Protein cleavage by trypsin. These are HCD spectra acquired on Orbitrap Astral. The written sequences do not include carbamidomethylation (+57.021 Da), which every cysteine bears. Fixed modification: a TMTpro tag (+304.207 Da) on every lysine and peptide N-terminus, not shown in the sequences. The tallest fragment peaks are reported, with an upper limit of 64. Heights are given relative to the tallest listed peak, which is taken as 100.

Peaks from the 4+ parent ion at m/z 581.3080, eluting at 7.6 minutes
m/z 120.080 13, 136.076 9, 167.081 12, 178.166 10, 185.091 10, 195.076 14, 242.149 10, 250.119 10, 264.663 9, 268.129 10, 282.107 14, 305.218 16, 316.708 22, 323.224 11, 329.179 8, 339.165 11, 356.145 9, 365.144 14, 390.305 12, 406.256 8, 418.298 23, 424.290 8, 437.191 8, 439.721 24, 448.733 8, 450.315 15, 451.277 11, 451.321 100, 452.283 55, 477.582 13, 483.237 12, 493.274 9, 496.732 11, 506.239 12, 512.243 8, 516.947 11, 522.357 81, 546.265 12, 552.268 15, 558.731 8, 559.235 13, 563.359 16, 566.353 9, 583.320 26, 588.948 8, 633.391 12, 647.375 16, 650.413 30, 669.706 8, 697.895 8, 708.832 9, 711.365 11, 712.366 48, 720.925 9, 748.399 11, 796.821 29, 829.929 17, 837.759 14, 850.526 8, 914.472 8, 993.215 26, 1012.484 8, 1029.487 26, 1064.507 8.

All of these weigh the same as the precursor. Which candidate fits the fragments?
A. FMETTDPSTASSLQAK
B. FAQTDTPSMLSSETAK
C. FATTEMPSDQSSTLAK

The answer is A. Compare the matched b and y ions: 10 for A, 3 for B and 3 for C.

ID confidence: firm, 99%
Peak labels: 120.080 = F immonium; 167.081 = int. PS-H2O; 185.091 = int. PS; 242.149 = int. LQ; 329.179 = int. SLQ; 424.290 = a1; 451.321 = y1; 452.283 = b1; 522.357 = y2; 583.320 = b2; 633.391 = y3-NH3; 647.375 = y10 2+; 650.413 = y3; 712.366 = b3; 850.526 = y5; 914.472 = b5; 1029.487 = b6